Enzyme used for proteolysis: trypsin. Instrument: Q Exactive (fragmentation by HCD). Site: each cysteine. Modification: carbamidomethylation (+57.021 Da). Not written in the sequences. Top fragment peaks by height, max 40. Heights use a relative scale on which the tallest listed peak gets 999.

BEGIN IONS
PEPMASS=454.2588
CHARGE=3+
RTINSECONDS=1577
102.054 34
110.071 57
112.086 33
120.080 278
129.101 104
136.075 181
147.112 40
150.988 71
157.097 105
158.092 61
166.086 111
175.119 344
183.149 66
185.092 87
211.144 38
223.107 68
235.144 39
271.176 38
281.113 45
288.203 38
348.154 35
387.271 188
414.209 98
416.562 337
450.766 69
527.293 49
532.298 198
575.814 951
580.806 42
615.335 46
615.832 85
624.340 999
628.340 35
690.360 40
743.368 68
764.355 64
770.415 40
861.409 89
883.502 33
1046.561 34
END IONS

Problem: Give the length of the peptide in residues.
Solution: Residues: 11.

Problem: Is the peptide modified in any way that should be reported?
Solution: None.

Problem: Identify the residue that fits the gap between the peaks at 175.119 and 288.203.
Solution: A difference of 113.084 is observed; it matches leucine or isoleucine (L/I), residue mass 113.084.

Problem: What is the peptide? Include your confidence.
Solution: {"IPSYIREDVLR": "99%"}

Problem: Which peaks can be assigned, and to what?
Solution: E immonium at 102.054 | R-NH3 immonium at 112.086 | Y immonium at 136.075 | internal PS-CO at 157.097 | y1-NH3 at 158.092 | y1 at 175.119 | a2 at 183.149 | internal PS at 185.092 | b2 at 211.144 | y2-NH3 at 271.176 | y2 at 288.203 | internal PSY at 348.154 | y3 at 387.271 | y10^3+ at 416.562 | y7^2+ at 450.766 | y8^2+ at 532.298 | y9^2+ at 575.814 | y10-H2O^2+ at 615.335 | y10-NH3^2+ at 615.832 | y10^2+ at 624.340 | y6-NH3 at 770.415 | y7-NH3 at 883.502 | y8-NH3 at 1046.561
Probably co-isolated: RAADLTDF [z=2] - y1 at 166.086 | y2 at 281.113 | b4 at 414.209 | b5 at 527.293 | b6 at 628.340 | b7 at 743.368